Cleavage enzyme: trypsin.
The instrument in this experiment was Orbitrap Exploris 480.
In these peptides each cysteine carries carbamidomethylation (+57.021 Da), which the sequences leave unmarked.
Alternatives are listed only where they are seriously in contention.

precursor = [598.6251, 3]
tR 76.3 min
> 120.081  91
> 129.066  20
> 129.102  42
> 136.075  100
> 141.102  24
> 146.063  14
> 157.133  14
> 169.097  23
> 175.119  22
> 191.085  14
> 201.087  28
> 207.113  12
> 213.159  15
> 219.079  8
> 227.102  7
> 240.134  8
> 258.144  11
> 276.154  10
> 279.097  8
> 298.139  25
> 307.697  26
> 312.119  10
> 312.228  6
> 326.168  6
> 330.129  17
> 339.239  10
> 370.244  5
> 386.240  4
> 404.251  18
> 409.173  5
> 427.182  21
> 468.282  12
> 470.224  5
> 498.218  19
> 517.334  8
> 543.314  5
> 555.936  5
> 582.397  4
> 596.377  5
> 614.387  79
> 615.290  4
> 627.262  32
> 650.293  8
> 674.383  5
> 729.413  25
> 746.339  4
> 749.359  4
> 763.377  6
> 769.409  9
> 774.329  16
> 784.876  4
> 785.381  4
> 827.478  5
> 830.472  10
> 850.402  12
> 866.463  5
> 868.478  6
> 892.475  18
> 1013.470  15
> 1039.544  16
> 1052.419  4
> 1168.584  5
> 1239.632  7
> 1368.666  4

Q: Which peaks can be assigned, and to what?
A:
276.154	y2
404.251	y3
517.334	y4
614.387	y5
307.697	y5++
729.413	y6
892.475	y7
1039.544	y8
1168.584	y9
1239.632	y10
1368.666	y11
749.359	y12++
784.876	y13++
555.936	y14+++
129.066	b2
129.102	y1-H2O
258.144	y2-H2O
386.240	y3-H2O
596.377	y5-H2O
141.102	internal AP-CO
169.097	internal AP
201.087	internal AE
240.134	internal APA
279.097	internal YD
298.139	internal PAE
312.119	internal AEE-H2O
326.168	internal DPL
330.129	internal AEE
339.239	internal PLK
427.182	internal PAEE
468.282	internal PLKE
498.218	internal PAEEA
627.262	internal PAEEAE
120.081	Imm-F
136.075	Imm-Y
785.381	y13++ 13C

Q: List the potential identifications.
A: GAPAEEAEFYDPLKEK
Estimated confidence: secure, 99%
Other possibilities: nothing close